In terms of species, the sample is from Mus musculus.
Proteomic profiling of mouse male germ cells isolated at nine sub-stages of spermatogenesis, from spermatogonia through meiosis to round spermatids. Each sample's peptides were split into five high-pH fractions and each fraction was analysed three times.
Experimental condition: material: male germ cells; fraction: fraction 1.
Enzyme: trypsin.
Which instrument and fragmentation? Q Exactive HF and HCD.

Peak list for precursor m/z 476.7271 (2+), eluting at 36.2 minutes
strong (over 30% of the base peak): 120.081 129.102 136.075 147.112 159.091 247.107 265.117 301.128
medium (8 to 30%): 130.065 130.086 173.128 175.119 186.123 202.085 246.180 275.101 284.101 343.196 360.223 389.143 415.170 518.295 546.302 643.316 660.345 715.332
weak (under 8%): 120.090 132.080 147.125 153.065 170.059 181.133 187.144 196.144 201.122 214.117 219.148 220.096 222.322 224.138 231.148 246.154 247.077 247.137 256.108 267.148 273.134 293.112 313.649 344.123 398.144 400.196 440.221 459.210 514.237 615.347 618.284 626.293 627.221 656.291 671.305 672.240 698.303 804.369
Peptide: EYNWNVK [0.99]
Modified residues: none | Chemical formula: C44H61N11O13 | Mass error: -5.6 ppm | Share of listed intensity explained: 57% | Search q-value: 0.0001 | Observed mass: 951.440 Da | Order not shown by the fragments: E1-Y2
Assignments: 147.112: y1 +K | 246.180: y2 +V | 360.223: y3 +N | 546.302: y4 +W | 660.345: y5 +N | 293.112: b2 +EY | 129.102: y1-H2O | 130.086: y1-NH3 | 343.196: y3-NH3 | 643.316: y5-NH3 | 275.101: b2-H2O | 389.143: b3-H2O | 265.117: a2 | 186.123: NV-CO internal | 214.117: NV internal | 273.134: NW-CO internal | 301.128: NW internal | 400.196: WNV internal | 415.170: NWN internal | 514.237: NWNV internal | 136.075: imm Y | 159.091: imm W